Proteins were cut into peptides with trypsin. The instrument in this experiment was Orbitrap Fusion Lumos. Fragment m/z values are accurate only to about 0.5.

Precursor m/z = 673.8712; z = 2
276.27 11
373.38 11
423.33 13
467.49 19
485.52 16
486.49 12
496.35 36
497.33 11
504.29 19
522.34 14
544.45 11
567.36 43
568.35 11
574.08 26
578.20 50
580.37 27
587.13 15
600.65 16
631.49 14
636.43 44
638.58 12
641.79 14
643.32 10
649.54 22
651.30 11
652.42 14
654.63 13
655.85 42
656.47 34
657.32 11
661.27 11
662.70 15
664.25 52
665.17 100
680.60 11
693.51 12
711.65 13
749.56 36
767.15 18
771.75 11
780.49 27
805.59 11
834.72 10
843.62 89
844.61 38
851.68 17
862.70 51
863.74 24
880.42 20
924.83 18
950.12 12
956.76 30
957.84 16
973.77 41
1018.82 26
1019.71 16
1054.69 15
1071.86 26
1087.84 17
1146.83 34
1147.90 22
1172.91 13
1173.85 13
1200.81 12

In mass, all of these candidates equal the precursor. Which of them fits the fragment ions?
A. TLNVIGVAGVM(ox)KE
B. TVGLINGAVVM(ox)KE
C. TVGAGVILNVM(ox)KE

It's C: TVGAGVILNVM(ox)KE. Matching b and y ions: 8 for A, 11 for B and 14 for C.

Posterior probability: 0.99
Interpreted peaks: precursor-H2O(2+) 665.17 | y7 862.70 | y5 636.43 | y6 749.56 | y11 1146.83 | b11 1071.86 | y9 1018.82 | y11(2+) 574.08 | y7+i 863.74 | y11+i 1147.90 | b6-H2O 467.49 | b10 924.83 | b6 485.52 | y9+i 1019.71 | b11-NH3 1054.69 | y4 522.34 | b8 711.65 | y3 423.33 | y2 276.27